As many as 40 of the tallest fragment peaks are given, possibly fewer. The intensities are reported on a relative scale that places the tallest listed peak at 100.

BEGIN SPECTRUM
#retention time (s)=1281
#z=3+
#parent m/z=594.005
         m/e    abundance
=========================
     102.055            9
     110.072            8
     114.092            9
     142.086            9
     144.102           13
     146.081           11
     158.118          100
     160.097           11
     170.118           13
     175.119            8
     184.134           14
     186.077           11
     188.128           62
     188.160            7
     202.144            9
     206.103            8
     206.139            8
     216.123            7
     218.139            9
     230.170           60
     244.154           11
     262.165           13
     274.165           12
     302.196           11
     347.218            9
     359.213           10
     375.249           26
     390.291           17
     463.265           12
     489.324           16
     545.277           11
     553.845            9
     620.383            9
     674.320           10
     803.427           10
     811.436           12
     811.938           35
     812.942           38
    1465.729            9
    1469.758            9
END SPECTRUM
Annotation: 620.383 is y3 | 489.324 is y4++ | 553.845 is y5++ | 359.213 is b1 | 545.277 is b3 | 674.320 is b4 | 102.055 is E immonium | 230.170 is cleaved tag
ID: [TMT6plex]-EGEEEK[TMT6plex]TE[Methyl]K[TMT6plex]
Posterior probability: 40%
Other contenders: nothing close
Observed mass: 1778.993 Da

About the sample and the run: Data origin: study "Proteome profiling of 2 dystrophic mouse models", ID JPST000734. Origin (species): Mus musculus. Muscle cryosections lysed in SDS, filter-aided digestion with trypsin, TMT10plex labelling, IPG-IEF pH 3.7-4.9 peptide fractionation; nanoLC C18 with DMSO/formic acid gradient, Q Exactive data-dependent top-5 HCD. The sample: strain: C57BL/6 background; material: tibialis anterior muscle; health: mixed: healthy and Duchenne muscular dystrophy models; time: 16 weeks of age; multiplexed genotypes: wild type, mdx, mdx52 (3 mice each); fraction: IEF fraction 60. The enzyme used for digestion was trypsin. Spectra were acquired by HCD fragmentation; the instrument was Q Exactive.